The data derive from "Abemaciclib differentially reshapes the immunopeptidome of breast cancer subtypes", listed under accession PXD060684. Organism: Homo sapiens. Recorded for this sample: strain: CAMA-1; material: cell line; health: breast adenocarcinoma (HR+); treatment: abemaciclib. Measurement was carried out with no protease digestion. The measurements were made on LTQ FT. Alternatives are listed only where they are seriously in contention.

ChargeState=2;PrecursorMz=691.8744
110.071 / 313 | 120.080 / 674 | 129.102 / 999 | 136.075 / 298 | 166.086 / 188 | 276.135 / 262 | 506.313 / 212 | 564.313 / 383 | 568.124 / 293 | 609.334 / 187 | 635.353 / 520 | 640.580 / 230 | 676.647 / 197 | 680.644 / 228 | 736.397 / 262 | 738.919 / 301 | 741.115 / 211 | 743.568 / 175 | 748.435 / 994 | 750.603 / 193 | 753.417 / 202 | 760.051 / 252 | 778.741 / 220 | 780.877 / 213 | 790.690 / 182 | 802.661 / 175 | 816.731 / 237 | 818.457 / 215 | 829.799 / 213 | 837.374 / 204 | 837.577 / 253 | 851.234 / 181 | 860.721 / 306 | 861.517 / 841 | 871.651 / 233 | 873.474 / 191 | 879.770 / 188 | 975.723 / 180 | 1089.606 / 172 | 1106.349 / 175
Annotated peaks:
  166.086 y1 +F
  564.313 b5
  635.353 b6 +A
  748.435 b7 +L
  861.517 b8 +I
  1089.606 b10 +NN
  609.334 b11(2+) +Q
  276.135 y2-18
  120.080 Imm-F
Top candidate: [Gln->pyro-Glu]-QQKPVALINNQF
Match probability: 0.99
PTMs: cyclisation to pyroglutamate on the N-terminus | Molecular formula: C63H99N17O18 | Calculated monoisotopic mass: 1381.7354 Da | Precursor error: -0.8 ppm | Cleavages seen: 6 of 11 | Source protein: Kappa-casein (CSN3, P02668) | Position in protein: 65-76 | Observed mass: 1381.734 Da | Order taken from the database: Q1-V5